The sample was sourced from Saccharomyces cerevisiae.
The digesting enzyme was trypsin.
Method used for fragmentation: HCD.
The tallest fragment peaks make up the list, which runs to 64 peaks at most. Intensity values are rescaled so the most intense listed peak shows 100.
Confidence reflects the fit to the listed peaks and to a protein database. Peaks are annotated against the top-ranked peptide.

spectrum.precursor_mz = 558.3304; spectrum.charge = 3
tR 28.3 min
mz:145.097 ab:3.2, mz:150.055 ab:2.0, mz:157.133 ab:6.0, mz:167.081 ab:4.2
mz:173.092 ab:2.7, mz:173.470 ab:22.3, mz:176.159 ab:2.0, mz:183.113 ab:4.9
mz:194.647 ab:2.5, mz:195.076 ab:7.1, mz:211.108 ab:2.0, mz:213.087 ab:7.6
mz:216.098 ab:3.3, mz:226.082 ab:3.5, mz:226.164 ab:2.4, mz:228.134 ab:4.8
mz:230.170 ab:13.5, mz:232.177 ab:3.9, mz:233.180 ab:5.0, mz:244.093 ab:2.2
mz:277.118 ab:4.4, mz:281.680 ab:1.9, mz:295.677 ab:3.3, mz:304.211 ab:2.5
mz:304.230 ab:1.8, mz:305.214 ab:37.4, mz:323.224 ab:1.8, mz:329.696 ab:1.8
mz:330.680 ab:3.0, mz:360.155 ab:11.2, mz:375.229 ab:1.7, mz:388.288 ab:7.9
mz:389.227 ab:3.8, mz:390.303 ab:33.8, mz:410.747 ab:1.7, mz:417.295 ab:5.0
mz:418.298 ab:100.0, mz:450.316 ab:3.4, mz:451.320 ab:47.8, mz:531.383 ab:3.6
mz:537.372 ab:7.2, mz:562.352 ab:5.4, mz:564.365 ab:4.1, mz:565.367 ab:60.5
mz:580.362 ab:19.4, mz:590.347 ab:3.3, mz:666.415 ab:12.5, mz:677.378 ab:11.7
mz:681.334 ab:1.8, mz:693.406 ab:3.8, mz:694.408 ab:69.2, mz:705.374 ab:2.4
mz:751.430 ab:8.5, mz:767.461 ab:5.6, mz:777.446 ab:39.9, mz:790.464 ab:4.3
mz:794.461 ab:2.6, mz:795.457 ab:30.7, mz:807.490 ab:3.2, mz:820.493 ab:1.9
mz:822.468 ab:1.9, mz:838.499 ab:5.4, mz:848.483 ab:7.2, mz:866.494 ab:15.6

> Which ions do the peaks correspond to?
y1 +K[iTRAQ8plex] 451.320 | y1++ 226.164 | y2 +E 580.362 | y4 +LN 807.490 | b1 +[iTRAQ8plex]-I 418.298 | b2 +F 565.367 | b3 +E 694.408 | b4 +T 795.457 | b5 +A 866.494 | y2-H2O 562.352 | y2-H2O++ 281.680 | y3-NH3 677.378 | y4-NH3 790.464 | b4-H2O 777.446 | b5-H2O 848.483 | a1 390.303 | a2 537.372 | a3 666.415 | a4 767.461 | a5 838.499 | int TA-CO 145.097 | int TA 173.092 | int NE-CO 216.098 | int NE-H2O 226.082 | int LN 228.134 | int NE 244.093 | int FE 277.118 | intact tag 305.214

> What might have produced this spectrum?
[iTRAQ8plex]-IFETALNEK[iTRAQ8plex]
Confidence: 99%

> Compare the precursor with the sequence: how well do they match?
The theoretical value, m/z 558.3292, yields a relative error of +2.2 ppm.

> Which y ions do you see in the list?
y1, y2 and y4.

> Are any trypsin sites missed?
Zero missed sites.

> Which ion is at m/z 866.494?
m/z 866.494 is assigned as b5, that is, the first 5 residues (IFETA), charge 1+.